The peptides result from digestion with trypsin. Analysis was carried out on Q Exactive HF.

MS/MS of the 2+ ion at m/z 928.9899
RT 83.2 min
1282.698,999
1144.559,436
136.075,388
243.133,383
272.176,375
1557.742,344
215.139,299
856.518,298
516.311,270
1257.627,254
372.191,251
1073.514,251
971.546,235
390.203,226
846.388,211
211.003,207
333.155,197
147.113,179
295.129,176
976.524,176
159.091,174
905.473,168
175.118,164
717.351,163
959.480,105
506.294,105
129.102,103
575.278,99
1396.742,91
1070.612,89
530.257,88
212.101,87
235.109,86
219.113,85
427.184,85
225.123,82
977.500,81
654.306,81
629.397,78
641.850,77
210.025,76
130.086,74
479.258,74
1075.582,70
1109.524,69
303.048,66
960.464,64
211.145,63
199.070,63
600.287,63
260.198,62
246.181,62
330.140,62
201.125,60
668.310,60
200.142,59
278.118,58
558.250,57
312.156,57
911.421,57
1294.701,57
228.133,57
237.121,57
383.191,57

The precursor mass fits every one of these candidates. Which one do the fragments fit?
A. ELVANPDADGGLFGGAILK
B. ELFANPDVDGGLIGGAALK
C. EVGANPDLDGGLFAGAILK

B (ELFANPDVDGGLIGGAALK).

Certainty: 99%
Peak annotations: 129.102 [y1-H2O], 130.086 [y1-NH3], 147.113 [y1], 215.139 [a2], 225.123 [b2-H2O], 228.133 [int(GGL)], 243.133 [b2], 260.198 [y2], 312.156 [int(PDV)], 333.155 [int(FAN)], 372.191 [b3-H2O], 390.203 [b3], 516.311 [y6], 558.250 [b5-NH3], 575.278 [b5], 629.397 [y7], 641.850 [y14²⁺], 856.518 [y10], 971.546 [y11], 1070.612 [y12], 1282.698 [y14], 1396.742 [y15]